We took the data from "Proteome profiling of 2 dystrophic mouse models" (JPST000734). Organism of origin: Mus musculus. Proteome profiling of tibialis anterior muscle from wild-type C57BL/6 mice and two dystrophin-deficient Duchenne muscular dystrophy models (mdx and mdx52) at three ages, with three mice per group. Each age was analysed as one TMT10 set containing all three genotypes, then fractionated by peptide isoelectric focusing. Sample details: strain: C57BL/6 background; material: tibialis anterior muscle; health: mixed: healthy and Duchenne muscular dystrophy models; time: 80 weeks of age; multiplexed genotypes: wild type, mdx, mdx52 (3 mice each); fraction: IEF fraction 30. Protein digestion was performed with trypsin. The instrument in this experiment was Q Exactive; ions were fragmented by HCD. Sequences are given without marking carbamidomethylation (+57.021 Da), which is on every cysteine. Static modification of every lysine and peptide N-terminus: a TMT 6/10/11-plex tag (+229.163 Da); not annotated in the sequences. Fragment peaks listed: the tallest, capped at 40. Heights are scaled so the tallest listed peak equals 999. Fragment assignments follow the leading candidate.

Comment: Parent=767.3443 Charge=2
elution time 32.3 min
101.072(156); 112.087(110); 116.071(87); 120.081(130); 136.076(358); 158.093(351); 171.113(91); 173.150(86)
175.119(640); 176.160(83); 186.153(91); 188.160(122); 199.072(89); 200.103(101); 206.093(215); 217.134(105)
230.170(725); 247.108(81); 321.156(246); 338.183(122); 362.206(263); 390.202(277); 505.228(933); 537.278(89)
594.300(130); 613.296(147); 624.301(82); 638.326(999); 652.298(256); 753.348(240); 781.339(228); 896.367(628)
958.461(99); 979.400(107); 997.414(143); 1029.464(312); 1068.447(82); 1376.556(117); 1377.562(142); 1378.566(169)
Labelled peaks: 101.072 [immonium Q], 112.087 [immonium R-NH3], 120.081 [immonium F], 136.076 [immonium Y], 158.093 [y1-NH3+], 175.119 [y1+], 200.103 [AQ internal], 230.170 [cleaved tag], 321.156 [y2-NH3+], 338.183 [y2+], 362.206 [a1+], 390.202 [b1+], 505.228 [b2+], 537.278 [y4+], 624.301 [a3+], 638.326 [y5+], 652.298 [b3+], 753.348 [y6+], 781.339 [b4+], 896.367 [b5+], 979.400 [b6-H2O+], 997.414 [b6+], 1029.464 [y8+], 1068.447 [b7+]
Candidate: CDFEDTAQYR
Reliability: firm
Next best: nothing close
Elemental formula: C62[13C]4H97N16[15N]O23S | Calculated monoisotopic mass: 1532.6768 Da | Backbone bonds with an ion: 9 of 9 | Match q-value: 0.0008 | Species: Mus musculus | Measured neutral mass: 1532.674 Da